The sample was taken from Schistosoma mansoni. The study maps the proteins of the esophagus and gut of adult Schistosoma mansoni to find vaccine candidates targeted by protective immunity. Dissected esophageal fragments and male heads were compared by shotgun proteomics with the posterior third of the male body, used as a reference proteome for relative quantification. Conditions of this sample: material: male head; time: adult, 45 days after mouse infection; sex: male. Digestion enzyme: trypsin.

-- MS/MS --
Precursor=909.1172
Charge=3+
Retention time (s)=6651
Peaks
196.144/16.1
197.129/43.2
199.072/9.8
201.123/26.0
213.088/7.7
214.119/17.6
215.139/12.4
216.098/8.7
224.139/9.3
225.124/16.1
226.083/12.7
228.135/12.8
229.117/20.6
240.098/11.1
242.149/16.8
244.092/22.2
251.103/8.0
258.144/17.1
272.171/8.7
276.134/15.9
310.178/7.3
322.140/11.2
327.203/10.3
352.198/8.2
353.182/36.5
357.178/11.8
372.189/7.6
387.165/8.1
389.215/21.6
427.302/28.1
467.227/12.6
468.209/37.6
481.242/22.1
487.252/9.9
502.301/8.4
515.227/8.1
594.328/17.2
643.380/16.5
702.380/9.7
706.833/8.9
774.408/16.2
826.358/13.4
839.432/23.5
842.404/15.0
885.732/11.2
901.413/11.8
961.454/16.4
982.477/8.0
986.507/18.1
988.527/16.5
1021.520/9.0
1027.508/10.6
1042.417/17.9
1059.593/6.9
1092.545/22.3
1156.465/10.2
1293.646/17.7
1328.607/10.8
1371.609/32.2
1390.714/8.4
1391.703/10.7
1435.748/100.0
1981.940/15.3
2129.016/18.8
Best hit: QLQDLFDNDKNTHGLFHAELNQK [fairly high]
PTMs: none | Chemical formula: C119H181N35O39 | Intensity explained: 28% | Bonds covered: 7 of 22 | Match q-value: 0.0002 | Precursor neutral mass: 2724.330 Da
Fragment assignments:
* 224.14 = b2-H2O
* 225.12 = b2-NH3
* 242.15 = b2
* 258.14 = y2-NH3
* 352.20 = b3-H2O
* 353.18 = b3-NH3
* 357.18 = internal LQD
* 372.19 = y3-NH3
* 389.22 = y3
* 467.23 = b4-H2O
* 468.21 = b4-NH3
* 502.30 = y4
* 702.38 = y6
* 839.43 = y7
* 842.40 = b7-H2O
* 982.48 = y17-NH3++
* 986.51 = y8
* 1293.65 = y11